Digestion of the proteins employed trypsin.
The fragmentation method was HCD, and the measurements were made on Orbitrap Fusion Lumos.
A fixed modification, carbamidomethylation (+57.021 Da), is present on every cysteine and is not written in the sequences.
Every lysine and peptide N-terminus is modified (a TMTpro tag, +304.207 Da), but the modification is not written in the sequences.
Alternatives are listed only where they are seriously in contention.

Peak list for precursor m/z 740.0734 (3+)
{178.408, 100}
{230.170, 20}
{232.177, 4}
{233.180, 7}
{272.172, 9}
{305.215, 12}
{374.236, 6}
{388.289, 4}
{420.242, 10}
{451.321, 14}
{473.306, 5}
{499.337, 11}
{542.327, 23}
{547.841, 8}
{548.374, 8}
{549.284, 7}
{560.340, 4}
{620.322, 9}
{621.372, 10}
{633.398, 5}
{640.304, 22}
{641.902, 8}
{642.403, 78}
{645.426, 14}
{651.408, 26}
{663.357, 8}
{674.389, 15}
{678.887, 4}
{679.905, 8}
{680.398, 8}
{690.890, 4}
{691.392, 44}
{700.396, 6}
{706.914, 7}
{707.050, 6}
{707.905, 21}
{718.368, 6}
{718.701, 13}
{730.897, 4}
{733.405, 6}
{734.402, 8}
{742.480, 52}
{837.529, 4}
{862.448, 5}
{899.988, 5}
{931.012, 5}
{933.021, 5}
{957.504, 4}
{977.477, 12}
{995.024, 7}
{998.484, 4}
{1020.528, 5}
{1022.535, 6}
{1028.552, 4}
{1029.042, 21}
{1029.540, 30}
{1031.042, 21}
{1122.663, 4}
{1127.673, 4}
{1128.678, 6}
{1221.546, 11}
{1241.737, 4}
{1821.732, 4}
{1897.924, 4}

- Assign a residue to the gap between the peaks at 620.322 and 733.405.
  The gap is 113.083, which matches leucine or isoleucine (L/I), residue mass 113.084.

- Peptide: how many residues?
  Residues: 11.

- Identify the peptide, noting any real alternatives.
  DEALEDEDNKK
Posterior probability: 0.99

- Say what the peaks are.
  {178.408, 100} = n/a
{230.170, 20} = n/a
{232.177, 4} = n/a
{233.180, 7} = n/a
{272.172, 9} = n/a
{305.215, 12} = tag ion
{374.236, 6} = n/a
{388.289, 4} = n/a
{420.242, 10} = b(1)
{451.321, 14} = y(1)
{473.306, 5} = n/a
{499.337, 11} = y(3)++
{542.327, 23} = n/a
{547.841, 8} = y(4)-H2O++
{548.374, 8} = n/a
{549.284, 7} = b(2)
{560.340, 4} = n/a
{620.322, 9} = b(3)
{621.372, 10} = y(5)++
{633.398, 5} = n/a
{640.304, 22} = n/a
{641.902, 8} = n/a
{642.403, 78} = n/a
{645.426, 14} = n/a
{651.408, 26} = n/a
{663.357, 8} = n/a
{674.389, 15} = n/a
{678.887, 4} = y(6)++
{679.905, 8} = n/a
{680.398, 8} = n/a
{690.890, 4} = n/a
{691.392, 44} = n/a
{700.396, 6} = n/a
{706.914, 7} = n/a
{707.050, 6} = n/a
{707.905, 21} = n/a
{718.368, 6} = n/a
{718.701, 13} = n/a
{730.897, 4} = n/a
{733.405, 6} = b(4)
{734.402, 8} = prec-NH3+++
{742.480, 52} = n/a
{837.529, 4} = n/a
{862.448, 5} = b(5)
{899.988, 5} = y(10)++
{931.012, 5} = n/a
{933.021, 5} = n/a
{957.504, 4} = n/a
{977.477, 12} = b(6)
{995.024, 7} = n/a
{998.484, 4} = n/a
{1020.528, 5} = n/a
{1022.535, 6} = n/a
{1028.552, 4} = n/a
{1029.042, 21} = n/a
{1029.540, 30} = n/a
{1031.042, 21} = n/a
{1122.663, 4} = n/a
{1127.673, 4} = n/a
{1128.678, 6} = n/a
{1221.546, 11} = b(8)
{1241.737, 4} = y(5)
{1821.732, 4} = n/a
{1897.924, 4} = n/a

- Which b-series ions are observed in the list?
  b1, b2, b3, b4, b5, b6 and b8.